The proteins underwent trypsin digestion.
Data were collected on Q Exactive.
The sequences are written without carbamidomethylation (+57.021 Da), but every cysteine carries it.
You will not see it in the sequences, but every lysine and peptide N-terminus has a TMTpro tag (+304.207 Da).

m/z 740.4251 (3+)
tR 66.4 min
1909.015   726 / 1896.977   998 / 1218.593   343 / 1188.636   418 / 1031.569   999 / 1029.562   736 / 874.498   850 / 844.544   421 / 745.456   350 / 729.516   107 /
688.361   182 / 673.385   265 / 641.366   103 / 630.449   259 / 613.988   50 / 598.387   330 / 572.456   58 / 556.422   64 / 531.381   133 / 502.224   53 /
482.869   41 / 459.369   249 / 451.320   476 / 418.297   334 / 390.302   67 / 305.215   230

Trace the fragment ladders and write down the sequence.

The neutral mass of the precursor (m/z 740.4251, 3+) is 2218.253 Da.

The y series is read from the C-terminus and starts from water plus a proton (19.018):
y1 451.320: +432.302 = K(+304.21)
y2 598.387: +147.067 = F
y3 745.456: +147.069 = F
y4 874.498: +129.042 = E
From the last y ion up to MH+: 1344.76 = an unresolved gap

b ladder, read from the N-terminal end, beginning with a proton (1.007):
b1 418.297: +417.290 = L/I with the terminal +304.21
b2 531.381: +113.084 = L/I
b3 630.449: +99.068 = V
b4 729.516: +99.067 = V
b5 844.544: +115.028 = D

Joining the ladders at b 844.544 and y 874.498: 501.23 = an unresolved gap

The steps fix LLVVD(501.23 Da)EFFK, where a mass stands for residues that they leave open. Any L could be I.

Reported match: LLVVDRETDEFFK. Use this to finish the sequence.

501.23: RETD, 501.218 by calculation
Its calculated mass is 2218.249 Da, and the precursor gives 2218.253.

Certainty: confident
Marked peaks:
y1	451.320
y2	598.387
y3	745.456
y4	874.498
y8^2	688.361
b1	418.297
b2	531.381
b3	630.449
b4	729.516
b5	844.544
b9^2	673.385
a1	390.302
int(DRET)	502.224
tag ion	305.215